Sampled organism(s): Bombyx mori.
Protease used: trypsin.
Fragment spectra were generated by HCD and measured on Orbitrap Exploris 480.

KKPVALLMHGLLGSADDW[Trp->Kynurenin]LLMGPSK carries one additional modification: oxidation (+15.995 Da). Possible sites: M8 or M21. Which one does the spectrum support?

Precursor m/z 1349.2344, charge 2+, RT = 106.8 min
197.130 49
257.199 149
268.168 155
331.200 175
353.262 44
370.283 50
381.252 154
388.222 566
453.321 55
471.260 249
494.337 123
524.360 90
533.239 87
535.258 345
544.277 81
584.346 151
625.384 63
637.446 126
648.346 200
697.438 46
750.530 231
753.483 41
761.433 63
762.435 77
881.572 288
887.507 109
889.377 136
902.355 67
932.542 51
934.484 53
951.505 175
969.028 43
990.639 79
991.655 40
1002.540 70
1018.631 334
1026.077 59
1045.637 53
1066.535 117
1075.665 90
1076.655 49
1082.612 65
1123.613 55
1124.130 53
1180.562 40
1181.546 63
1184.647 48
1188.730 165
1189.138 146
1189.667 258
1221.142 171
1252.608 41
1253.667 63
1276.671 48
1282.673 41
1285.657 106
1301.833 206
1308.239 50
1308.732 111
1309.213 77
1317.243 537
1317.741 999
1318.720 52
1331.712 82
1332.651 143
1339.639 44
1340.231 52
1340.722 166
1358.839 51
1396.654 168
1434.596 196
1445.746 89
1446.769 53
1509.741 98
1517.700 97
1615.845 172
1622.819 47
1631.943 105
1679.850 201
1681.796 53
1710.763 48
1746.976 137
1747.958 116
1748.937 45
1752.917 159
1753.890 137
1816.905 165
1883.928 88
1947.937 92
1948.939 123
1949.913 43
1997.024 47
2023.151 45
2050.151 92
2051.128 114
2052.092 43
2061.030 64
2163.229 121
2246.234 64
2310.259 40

The modification is on M21: KKPVALLMHGLLGSADDW[Trp->Kynurenin]LLM[Oxidation]GPSK. Localization to M21 is in line with y5 at 535.258, b8 at 881.572 and b9 at 1018.631; localization to M8 is not.

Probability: 90%
Annotation:
197.130: internal PV
257.199: b2
268.168: internal PVA
331.200: y3
381.252: internal PVAL
388.222: y4
453.321: b4
471.260: y5-CH4SO
494.337: internal PVALL
524.360: b5
535.258: y5
584.346: y6-CH4SO
625.384: internal PVALLM
637.446: b6
648.346: y6
750.530: b7
761.433: y7
881.572: b8
887.507: y8-CH4SO
934.484: y8-NH3
951.505: y8
969.028: b18++
990.639: a9
1002.540: y9-CH4SO
1018.631: b9
1066.535: y9
1075.665: b10
1188.730: b11
1189.138: y23-CH4SO++
1221.142: y23++
1252.608: y11
1276.671: y24-NH3++
1301.833: b12
1317.243: prec-CH4SO++
1317.741: prec-CH4SO++ 13C
1332.651: y13-CH4SO
1339.639: y12
1340.231: prec-H2O++
1340.722: prec-NH3++
1358.839: b13
1396.654: y13
1445.746: y14-CH4SO
1509.741: y14
1615.845: y16-CH4SO
1622.819: y15
1631.943: b16
1679.850: y16
1746.976: b17
1752.917: y17-CH4SO
1816.905: y17
1947.937: y18
1948.939: y18 13C
1997.024: y19-CH4SO
2050.151: b19
2061.030: y19
2163.229: b20
2310.259: b21